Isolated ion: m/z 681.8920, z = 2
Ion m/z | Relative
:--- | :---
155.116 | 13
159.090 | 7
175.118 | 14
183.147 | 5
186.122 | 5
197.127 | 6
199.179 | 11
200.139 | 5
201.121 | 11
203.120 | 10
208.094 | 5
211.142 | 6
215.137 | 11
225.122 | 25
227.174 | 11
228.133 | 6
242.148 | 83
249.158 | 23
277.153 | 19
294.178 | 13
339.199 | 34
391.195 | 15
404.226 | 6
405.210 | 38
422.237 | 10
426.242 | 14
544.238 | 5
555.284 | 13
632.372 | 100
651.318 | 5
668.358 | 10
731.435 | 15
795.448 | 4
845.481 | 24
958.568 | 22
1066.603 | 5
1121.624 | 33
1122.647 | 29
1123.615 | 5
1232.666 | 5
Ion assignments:
m/z 294.178: y2
m/z 422.237: y3
m/z 632.372: y5
m/z 731.435: y6
m/z 845.481: y7
m/z 958.568: y8
m/z 1121.624: y9
m/z 242.148: b2
m/z 405.210: b3
m/z 277.153: y2-17
m/z 404.226: y3-18
m/z 1232.666: y10-17
m/z 225.122: b2-17
m/z 183.147: int PL-28
m/z 197.127: int VP
m/z 200.139: int IN-28
m/z 211.142: int PL
m/z 228.133: int IN
m/z 339.199: int PLQ
m/z 391.195: int YIN
Matches: {"LQYINVPLQFK": 0.99}
Modifications: none; Elemental formula: C66H103N15O16; Monoisotopic mass: 1361.7707 Da; Precursor error: -0.9 ppm; Backbone bonds with an ion: 7 of 10; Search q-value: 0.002; Order not fixed by the main ion series: L1-Q2, P7-L8, F10-K11

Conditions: Proteins were digested with trypsin. Acquisition was done on Q Exactive.